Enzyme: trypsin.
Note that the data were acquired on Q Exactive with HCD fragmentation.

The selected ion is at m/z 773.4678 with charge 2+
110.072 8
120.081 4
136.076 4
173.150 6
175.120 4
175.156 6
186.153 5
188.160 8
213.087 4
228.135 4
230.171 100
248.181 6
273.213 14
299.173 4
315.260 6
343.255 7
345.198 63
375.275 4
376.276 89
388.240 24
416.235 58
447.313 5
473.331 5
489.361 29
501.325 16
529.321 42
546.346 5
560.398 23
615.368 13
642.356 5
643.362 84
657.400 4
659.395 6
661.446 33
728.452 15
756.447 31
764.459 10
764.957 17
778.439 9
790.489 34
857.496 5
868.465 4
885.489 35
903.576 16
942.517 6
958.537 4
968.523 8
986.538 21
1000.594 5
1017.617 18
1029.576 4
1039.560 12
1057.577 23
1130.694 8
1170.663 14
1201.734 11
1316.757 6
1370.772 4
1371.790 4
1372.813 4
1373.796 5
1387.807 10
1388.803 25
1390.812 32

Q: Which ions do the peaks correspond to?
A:
230.17 → cleaved tag
376.28 → y1
643.36 → b4
345.20 → b1
416.24 → b2
529.32 → b3
885.49 → b6
790.49 → y5
661.45 → y4
756.45 → b5
489.36 → y2
388.24 → a2
1057.58 → b8
560.40 → y3
986.54 → b7
1017.62 → y7
764.96 → precursor-NH3²⁺
501.33 → a3
903.58 → y6
728.45 → a5
1170.66 → b9
615.37 → a4
1039.56 → b8-H2O
1201.73 → y9
764.46 → precursor-H2O²⁺
1130.69 → y8
968.52 → b7-H2O
1000.59 → y7-NH3
857.50 → a6
228.14 → internal-LN
1029.58 → a8
958.54 → a7
868.47 → b6-NH3
299.17 → internal-ALN

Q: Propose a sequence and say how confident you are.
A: [+229.1629]-DALNIETAIK[+229.1629]
Estimated probability: 99%

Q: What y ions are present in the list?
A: y1, y2, y3, y4, y5, y6, y7, y8 and y9.

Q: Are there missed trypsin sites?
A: Count: 0.